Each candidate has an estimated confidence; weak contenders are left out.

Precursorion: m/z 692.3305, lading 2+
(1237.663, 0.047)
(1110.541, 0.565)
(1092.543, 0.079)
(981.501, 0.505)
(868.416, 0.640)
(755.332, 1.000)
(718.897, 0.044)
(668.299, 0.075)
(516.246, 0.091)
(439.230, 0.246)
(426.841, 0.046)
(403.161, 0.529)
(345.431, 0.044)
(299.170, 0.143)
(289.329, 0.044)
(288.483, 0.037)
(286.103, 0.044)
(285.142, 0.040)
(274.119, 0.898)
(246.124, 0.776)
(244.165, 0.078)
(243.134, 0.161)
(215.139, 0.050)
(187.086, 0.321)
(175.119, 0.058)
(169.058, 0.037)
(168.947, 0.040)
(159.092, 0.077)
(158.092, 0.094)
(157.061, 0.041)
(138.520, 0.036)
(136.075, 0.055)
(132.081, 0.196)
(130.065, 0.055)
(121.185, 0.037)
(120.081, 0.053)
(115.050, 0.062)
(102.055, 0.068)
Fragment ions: [(175.119, "y1+"), (439.230, "y3+"), (668.299, "y5+"), (755.332, "y6+"), (868.416, "y7+"), (981.501, "y8+"), (1110.541, "y9+"), (274.119, "b2+"), (403.161, "b3+"), (516.246, "b4+"), (158.092, "y1-NH3+"), (246.124, "a2+"), (215.139, "internal EL-CO"), (243.134, "internal EL"), (102.055, "imm E"), (136.075, "imm Y"), (159.092, "imm W")]
Potential peptides:
  SWELISNDTYR (0.99)
Modified residues: none; Formula: C61H90N16O21; Theoretical neutral mass: 1382.6466 Da; Precursor error: -0.1 ppm; Explained intensity: 79%; Backbone bonds with an ion: 7 of 10; Protein match: Penicillin-binding protein 1A (CD630_07810, Q189X7); Position in protein: 306-316; Organism: Clostridioides difficile; Stretches of unproven order: S1-W2, N7-D8, T9-Y10

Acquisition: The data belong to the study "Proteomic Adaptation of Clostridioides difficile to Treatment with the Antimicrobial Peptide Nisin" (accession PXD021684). The sample is from Clostridioides difficile 630. The study follows the proteome of Clostridioides difficile 630Δerm adapting to a sublethal dose of the antimicrobial peptide nisin. Cultures in three biological replicates were sampled before treatment and 90 and 180 min after nisin addition. Cytosolic and membrane-enriched fractions were analysed separately by gel-based LC-MS/MS. Sample details: strain: 630Δerm; genotype: wild type; material: cells; medium: brain heart infusion; treatment: none (control, before nisin); time: 0 min; extract: membrane fraction; method: Q Exactive, top10 DDA. Digestion of the proteins employed trypsin. The experiment used HCD for fragmentation.